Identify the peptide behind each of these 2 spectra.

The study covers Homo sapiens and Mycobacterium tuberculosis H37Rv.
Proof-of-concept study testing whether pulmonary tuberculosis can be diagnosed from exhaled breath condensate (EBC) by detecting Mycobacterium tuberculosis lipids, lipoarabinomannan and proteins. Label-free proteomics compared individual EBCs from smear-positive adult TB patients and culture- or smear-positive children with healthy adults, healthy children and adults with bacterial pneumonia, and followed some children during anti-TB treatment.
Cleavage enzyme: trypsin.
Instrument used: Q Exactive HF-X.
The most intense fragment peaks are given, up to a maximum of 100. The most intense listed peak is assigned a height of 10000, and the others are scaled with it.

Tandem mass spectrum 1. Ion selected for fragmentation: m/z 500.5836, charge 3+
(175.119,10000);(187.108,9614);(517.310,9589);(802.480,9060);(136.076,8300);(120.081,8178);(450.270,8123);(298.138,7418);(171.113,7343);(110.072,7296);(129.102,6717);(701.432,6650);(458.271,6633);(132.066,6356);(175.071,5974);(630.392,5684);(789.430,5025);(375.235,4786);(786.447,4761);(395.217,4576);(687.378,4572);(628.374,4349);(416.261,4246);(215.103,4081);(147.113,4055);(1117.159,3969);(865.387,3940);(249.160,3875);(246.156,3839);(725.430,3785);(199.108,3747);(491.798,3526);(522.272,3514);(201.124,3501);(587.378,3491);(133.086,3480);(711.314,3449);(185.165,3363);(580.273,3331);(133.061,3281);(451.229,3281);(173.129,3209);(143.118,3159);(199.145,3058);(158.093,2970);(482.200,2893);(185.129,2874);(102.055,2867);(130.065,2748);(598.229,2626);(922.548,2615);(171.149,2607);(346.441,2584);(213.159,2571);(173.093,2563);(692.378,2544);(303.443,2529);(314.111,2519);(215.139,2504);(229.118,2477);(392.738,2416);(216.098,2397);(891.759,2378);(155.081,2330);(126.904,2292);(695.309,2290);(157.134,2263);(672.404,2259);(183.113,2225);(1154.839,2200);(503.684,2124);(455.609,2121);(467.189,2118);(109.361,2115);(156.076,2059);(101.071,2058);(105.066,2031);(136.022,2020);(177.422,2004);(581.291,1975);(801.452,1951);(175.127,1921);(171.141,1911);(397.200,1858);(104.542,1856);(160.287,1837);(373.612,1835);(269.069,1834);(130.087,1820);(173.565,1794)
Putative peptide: IAEHEMPGLM(+15.99)SLR
Match confidence: 99%
Calculated mass: 1498.7272 Da; Cleavages seen: 9 of 12; Taxon: Mycobacterium tuberculosis
Interpreted peaks:
102.055 → imm E
110.072 → imm H
157.134 → a(2)+
158.093 → y(1)-NH3+
175.119 → y(1)+
185.129 → b(2)+
375.235 → y(3)+
395.217 → y(7)++
451.229 → b(4)+
458.271 → y(4)-CH4SO+
522.272 → y(4)+
580.273 → b(5)+
628.374 → y(6)-CH4SO+
692.378 → y(6)+
711.314 → b(6)+
725.430 → y(7)-CH4SO+
789.430 → y(7)+
865.387 → b(8)+
Probable co-eluting peptide: TPTALTALGR (2+, m/z 500.79): b(2)+ 199.108, y(4)+ 416.261, y(5)+ 517.310, y(6)+ 630.392, y(7)+ 701.432, y(8)+ 802.480

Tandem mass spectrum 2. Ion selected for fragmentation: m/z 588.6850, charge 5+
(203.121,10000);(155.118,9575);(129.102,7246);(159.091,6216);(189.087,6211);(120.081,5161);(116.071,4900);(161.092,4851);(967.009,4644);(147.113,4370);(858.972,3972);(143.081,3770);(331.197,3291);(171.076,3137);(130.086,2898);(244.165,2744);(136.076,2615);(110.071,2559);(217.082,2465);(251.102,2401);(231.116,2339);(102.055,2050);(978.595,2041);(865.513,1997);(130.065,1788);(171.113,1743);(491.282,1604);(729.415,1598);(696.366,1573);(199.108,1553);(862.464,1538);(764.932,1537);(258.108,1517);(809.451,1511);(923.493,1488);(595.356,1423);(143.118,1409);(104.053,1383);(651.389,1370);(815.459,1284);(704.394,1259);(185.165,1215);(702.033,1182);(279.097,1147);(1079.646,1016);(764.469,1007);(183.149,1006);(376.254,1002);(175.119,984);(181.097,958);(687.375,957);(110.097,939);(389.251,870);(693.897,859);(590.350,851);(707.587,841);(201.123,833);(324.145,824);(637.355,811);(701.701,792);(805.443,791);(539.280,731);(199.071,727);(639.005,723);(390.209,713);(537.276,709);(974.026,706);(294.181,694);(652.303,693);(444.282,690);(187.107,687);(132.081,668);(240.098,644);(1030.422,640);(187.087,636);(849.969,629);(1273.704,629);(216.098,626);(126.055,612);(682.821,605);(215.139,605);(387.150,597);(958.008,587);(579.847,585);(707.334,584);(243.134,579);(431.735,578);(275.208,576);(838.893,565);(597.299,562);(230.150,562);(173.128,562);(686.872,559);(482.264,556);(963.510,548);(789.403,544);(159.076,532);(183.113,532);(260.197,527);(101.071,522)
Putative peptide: VAWHYDEEKIEFEWNTGTNVDTKK
Match confidence: 99%
Calculated mass: 2938.3774 Da; Cleavages seen: 12 of 23; Taxon: Homo sapiens
Interpreted peaks:
102.055 → imm E
110.071 → imm H
120.081 → imm F
129.102 → y(1)-H2O+
130.086 → y(1)-NH3+
136.076 → imm Y
143.118 → a(2)+
147.113 → y(1)+
159.091 → imm W
171.113 → b(2)+
275.208 → y(2)+
376.254 → y(3)+
431.735 → y(8)++
482.264 → y(9)++
491.282 → y(4)+
539.280 → y(10)++
590.350 → y(5)+
704.394 → y(6)+
805.443 → y(7)+
862.464 → y(8)+
963.510 → y(9)+
1030.422 → b(8)+